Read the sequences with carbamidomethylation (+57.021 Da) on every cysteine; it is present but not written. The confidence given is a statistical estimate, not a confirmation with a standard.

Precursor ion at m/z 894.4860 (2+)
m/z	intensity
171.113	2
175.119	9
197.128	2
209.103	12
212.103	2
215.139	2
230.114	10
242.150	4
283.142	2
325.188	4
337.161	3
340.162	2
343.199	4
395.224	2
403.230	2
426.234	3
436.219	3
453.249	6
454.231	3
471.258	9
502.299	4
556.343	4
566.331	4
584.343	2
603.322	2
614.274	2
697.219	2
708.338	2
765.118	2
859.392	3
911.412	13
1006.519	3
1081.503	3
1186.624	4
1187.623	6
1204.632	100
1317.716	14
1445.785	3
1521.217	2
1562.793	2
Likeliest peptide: LGATQLPTGNYAVVIDR, firm, 99%
Theoretical neutral mass: 1786.9577 Da | Precursor mass error: -0.2 ppm | Source protein: Putative inactivated Zn-dependent peptidase, PMBA ortholog (pmbA, Q6MPA0) | Organism: Bdellovibrio bacteriovorus | Neutral mass: 1786.957 Da | Residues whose order the peaks leave open: L1-G2, P7-V13, I15-D16
Explained peaks: [(171.113, "b2"), (175.119, "y1"), (212.103, "internal-TQ-H2O"), (230.114, "internal-TQ"), (242.150, "b3"), (325.188, "b4-H2O"), (343.199, "b4"), (403.230, "y3"), (453.249, "b5-H2O"), (454.231, "b5-NH3"), (471.258, "b5"), (502.299, "y4"), (556.343, "a6"), (566.331, "b6-H2O"), (584.343, "b6"), (1186.624, "y11-H2O"), (1204.632, "y11"), (1317.716, "y12"), (1445.785, "y13")]

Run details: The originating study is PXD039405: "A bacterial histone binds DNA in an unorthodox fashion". Sample details: organism: Bdellovibrio bacteriovorus; material: cells; extract: whole cell extract; method: Q Exactive, HCD, 120 min gradient. Proteolysis: trypsin. The fragments were produced by HCD.